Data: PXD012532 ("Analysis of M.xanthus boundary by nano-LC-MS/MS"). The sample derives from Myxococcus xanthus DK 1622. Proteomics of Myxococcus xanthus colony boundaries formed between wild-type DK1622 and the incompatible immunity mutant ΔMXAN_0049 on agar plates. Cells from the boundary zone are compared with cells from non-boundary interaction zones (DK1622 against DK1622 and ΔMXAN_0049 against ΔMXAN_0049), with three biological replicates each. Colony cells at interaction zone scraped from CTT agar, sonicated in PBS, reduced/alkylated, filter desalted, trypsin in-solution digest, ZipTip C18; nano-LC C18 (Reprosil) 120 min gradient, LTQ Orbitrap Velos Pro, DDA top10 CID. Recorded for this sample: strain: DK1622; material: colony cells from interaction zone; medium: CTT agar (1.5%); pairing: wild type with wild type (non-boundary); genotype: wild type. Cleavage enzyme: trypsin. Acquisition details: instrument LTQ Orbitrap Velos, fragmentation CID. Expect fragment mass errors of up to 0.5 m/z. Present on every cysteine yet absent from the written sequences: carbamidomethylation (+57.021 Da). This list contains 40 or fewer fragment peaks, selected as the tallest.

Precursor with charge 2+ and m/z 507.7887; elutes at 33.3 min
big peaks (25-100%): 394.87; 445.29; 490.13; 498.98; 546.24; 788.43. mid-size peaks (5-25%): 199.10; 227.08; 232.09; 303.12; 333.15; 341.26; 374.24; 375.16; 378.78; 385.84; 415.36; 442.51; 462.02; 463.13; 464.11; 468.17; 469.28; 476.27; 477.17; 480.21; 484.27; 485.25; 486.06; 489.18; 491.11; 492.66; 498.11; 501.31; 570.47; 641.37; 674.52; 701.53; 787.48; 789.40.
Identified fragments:
ion	m/z
y2 +GR	232.09
y3 +A	303.12
y4 +A	374.24
y5 +A	445.29
y6 +T	546.24
y7 +Q	674.52
y8 +N	788.43
y8^2+	394.87
b2 +II	227.08
b3 +N	341.26
b4 +Q	469.28
b5 +T	570.47
b6 +A	641.37
a2	199.10
precursor-18^2+	498.98
y8 M+1	789.40
Proposed sequence: IINQTAAAGR (99%)
Theoretical neutral mass: 1013.5618 Da
Matched intensity: 57%
Bonds covered: 7 of 9
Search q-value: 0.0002
Order not shown by the fragments: G9-R10